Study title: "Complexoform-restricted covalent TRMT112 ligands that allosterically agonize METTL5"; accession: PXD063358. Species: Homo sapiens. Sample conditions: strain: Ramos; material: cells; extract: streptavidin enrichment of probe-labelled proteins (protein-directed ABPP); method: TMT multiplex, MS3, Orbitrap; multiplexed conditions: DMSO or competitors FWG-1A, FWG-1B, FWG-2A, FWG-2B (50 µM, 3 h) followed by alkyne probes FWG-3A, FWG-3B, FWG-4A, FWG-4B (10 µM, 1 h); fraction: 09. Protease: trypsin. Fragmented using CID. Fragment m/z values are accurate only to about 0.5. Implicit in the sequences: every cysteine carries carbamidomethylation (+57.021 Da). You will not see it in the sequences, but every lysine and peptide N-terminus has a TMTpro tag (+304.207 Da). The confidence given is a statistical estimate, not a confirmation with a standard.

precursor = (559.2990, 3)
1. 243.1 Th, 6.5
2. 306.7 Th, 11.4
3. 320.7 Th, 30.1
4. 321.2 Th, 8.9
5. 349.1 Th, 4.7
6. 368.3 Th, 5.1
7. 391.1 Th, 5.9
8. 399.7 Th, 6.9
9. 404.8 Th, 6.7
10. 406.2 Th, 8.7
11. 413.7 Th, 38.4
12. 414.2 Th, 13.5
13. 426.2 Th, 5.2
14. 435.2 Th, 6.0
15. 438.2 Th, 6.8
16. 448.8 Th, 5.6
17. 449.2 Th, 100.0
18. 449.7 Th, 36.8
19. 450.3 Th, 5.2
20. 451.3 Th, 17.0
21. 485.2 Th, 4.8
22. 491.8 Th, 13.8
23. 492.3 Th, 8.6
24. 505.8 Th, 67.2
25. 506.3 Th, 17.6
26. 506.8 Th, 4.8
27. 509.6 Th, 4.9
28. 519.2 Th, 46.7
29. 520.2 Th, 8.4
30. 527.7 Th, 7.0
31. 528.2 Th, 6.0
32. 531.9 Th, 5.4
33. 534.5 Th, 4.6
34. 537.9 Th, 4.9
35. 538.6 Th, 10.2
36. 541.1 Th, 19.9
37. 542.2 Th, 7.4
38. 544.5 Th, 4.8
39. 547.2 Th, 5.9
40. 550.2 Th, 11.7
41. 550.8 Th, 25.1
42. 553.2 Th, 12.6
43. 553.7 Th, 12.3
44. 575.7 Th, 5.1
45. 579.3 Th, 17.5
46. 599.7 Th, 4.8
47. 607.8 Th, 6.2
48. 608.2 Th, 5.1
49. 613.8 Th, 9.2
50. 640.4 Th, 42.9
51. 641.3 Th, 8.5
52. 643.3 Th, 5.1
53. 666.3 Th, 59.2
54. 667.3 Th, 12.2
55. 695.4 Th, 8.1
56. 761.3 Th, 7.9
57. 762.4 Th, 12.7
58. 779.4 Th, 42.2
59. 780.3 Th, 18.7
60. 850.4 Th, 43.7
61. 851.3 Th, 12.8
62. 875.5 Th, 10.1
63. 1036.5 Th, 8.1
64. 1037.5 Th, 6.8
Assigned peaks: b_3^2+ (320.7) | y_3 (391.1) | b_1 (406.2) | b_4^2+ (413.7) | b_5^2+ (449.2) | b_2-18 (485.2) | b_6^2+ (505.8) | y_5 (519.2) | y_5 isotope (520.2) | precursor-18^3+ (553.7) | b_7^2+ (579.3) | b_8^2+ (607.8) | b_3 (640.4) | b_3 isotope (641.3) | b_9^2+ (643.3) | y_6 (666.3) | y_6 isotope (667.3) | y_7-17 (762.4) | y_7 (779.4) | y_7 isotope (780.3) | y_8 (850.4) | y_8 isotope (851.3) | y_9 (1036.5) | y_9 isotope (1037.5)
Call: TPHWALFGASER (near certain)
Modifications: only the fixed ones; Molecular formula: C71[13C]7H115N19[15N]2O20; Mass error: -3.0 ppm; From protein: S-adenosyl-L-methionine-dependent tRNA 4-demethylwyosine synthase TYW1 (TYW1, Q9NV66); Protein's organism: Homo sapiens; Residues the ladder does not order: P2-H3, S10-R12